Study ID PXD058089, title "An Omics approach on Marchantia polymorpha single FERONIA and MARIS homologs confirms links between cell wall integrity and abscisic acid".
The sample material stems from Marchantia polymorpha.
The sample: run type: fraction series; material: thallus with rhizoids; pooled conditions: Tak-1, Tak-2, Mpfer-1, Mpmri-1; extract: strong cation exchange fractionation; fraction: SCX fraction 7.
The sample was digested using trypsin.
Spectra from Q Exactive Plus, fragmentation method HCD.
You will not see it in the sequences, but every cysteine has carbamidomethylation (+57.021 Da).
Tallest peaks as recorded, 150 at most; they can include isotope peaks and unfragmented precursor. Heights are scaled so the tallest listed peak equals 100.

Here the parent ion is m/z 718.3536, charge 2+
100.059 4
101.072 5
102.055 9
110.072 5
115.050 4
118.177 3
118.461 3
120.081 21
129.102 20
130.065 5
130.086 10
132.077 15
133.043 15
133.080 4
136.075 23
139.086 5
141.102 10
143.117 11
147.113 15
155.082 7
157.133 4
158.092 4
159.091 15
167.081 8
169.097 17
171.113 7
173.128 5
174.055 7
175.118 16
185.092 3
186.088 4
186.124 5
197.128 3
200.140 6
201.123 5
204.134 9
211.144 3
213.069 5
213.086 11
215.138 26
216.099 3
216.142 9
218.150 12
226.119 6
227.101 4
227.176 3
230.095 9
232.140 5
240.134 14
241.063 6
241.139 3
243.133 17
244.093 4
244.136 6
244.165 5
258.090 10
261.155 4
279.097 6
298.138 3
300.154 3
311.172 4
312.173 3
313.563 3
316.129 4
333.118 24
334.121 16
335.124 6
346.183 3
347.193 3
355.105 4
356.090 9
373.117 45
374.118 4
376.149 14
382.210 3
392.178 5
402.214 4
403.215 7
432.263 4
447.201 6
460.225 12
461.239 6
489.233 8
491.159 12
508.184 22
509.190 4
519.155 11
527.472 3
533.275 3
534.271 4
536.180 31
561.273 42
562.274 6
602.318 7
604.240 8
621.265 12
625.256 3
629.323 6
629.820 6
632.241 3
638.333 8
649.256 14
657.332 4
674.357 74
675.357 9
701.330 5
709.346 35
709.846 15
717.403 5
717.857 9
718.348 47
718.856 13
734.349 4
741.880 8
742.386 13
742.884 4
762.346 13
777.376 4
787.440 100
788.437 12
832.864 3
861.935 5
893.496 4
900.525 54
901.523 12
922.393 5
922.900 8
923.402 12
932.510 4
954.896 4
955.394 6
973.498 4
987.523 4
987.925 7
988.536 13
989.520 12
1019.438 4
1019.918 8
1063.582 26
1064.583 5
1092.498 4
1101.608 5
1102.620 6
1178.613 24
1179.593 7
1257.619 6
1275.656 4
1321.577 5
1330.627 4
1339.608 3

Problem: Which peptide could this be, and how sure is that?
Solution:
1. CPDYLLLTNNGR, probability 99%

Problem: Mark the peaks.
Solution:
- 133.043: a1
- 136.075: imm(Y)
- 158.092: y1-NH3
- 175.118: y1
- 185.092: internal PD-CO
- 197.128: internal LT-H2O
- 213.086: internal PD
- 215.138: internal LT
- 216.099: internal TN
- 216.142: internal LT M+1
- 227.176: internal LL
- 230.095: a2
- 232.140: y2
- 258.090: b2
- 279.097: internal DY
- 346.183: y3
- 355.105: b3-H2O
- 373.117: b3
- 374.118: b3 M+1
- 376.149: internal PDY
- 392.178: internal DYL
- 460.225: y4
- 489.233: internal PDYL
- 508.184: a4
- 509.190: a4 M+1
- 536.180: b4
- 561.273: y5
- 562.274: y5 M+1
- 602.318: internal PDYLL
- 629.820: y11-NH3 2+
- 638.333: y11 2+
- 657.332: y6-NH3
- 674.357: y6
- 675.357: y6 M+1
- 709.346: parent-H2O 2+
- 709.846: parent-H2O 2+ M+1
- 718.348: parent 2+
- 718.856: parent 2+ M+1
- 734.349: a6
- 762.346: b6
- 787.440: y7
- 788.437: y7 M+1
- 900.525: y8
- 901.523: y8 M+1
- 1063.582: y9
- 1064.583: y9 M+1
- 1178.613: y10
- 1275.656: y11

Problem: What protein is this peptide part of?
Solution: tripeptidyl-peptidase II (AXG93_2415s1050, A0A176VXA7), residues 616 to 627.